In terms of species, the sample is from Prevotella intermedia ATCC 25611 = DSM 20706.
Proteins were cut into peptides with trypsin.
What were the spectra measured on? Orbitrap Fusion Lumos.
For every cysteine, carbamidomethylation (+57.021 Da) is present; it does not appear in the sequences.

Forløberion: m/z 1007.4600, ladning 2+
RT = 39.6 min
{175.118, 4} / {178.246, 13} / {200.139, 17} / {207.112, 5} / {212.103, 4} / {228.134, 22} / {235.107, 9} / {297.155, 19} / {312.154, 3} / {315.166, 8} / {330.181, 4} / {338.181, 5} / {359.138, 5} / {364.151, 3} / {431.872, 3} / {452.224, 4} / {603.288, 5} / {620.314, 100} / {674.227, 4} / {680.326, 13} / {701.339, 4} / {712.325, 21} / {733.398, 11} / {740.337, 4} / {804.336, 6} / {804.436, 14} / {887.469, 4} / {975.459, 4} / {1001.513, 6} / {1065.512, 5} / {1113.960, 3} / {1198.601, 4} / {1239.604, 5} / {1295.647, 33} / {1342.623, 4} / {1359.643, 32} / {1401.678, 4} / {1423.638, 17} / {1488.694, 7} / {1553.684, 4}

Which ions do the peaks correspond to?
175.118: y1
200.139: a2
207.112: SF-CO internal
212.103: PN internal
228.134: b2
235.107: SF internal
297.155: b3-H2O
315.166: b3
338.181: y2
359.138: PNM(ox) internal
364.151: SFE internal
452.224: y3
603.288: y5-NH3
620.314: y5
680.326: y12-CH4SO 2+
712.325: y12 2+
733.398: y6
804.436: y7
887.469: y8-CH4SO
975.459: prec-CH4SO 2+
1001.513: y9-CH4SO
1065.512: y9
1359.643: y12-CH4SO
1423.638: y12
1488.694: y13-CH4SO

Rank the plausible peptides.
- NLSFEPNM(ox)NM(ox)ALPANYR [0.99]

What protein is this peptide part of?
Polysaccharide biosynthesis/export protein (PIOMA14_I_0091, A0A0S3UGE9), residues 190 to 206; the same sequence is also encoded elsewhere (other genes: 12).

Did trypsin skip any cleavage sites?
Missed sites: 0.

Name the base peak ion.
m/z 620.314 is identified as y5, representing the last 5 residues (PANYR), charge 1+.